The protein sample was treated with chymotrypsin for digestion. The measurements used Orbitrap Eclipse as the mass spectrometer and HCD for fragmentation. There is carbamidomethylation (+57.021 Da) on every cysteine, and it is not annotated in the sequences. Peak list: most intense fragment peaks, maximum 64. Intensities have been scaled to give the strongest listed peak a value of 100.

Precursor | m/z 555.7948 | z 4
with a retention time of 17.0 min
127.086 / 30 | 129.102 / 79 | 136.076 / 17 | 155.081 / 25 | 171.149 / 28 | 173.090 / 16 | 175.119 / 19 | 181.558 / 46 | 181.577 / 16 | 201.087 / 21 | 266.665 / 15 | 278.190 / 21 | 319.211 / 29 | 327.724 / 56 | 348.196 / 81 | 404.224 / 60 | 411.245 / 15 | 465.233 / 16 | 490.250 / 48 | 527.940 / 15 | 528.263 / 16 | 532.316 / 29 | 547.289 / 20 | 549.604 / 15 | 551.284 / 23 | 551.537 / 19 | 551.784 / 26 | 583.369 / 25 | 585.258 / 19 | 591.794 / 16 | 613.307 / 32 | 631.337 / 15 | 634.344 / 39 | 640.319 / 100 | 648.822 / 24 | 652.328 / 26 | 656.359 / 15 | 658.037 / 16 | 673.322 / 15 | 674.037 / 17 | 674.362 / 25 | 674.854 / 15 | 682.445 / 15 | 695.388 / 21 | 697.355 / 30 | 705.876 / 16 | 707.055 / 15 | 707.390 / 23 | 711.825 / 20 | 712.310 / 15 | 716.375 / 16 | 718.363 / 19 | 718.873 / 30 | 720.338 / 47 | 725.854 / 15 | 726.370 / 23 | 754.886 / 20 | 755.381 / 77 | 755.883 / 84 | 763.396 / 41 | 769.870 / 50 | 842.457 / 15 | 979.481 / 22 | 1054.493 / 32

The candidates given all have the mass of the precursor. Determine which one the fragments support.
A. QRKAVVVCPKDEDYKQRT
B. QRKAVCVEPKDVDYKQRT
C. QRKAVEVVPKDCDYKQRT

A: QRKAVVVCPKDEDYKQRT. Matched b and y ions stand at 14 for A, 9 for B and 9 for C.

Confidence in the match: 99%
Peak labels: 136.076 immonium Y; 266.665 y_4++; 348.196 y_5++; 404.224 y_3+; 532.316 y_4+; 551.284 precursor-H2O++++; 551.537 precursor-NH3++++; 551.784 precursor-NH3++++ isotope; 583.369 b_5+; 585.258 int(PKDED); 591.794 y_9++; 640.319 y_10++; 682.445 b_6+; 695.388 y_5+; 705.876 b_12++; 711.825 y_11-NH3++; 720.338 y_11++; 754.886 b_13-NH3++; 763.396 b_13++; 769.870 y_12++; 1054.493 y_8+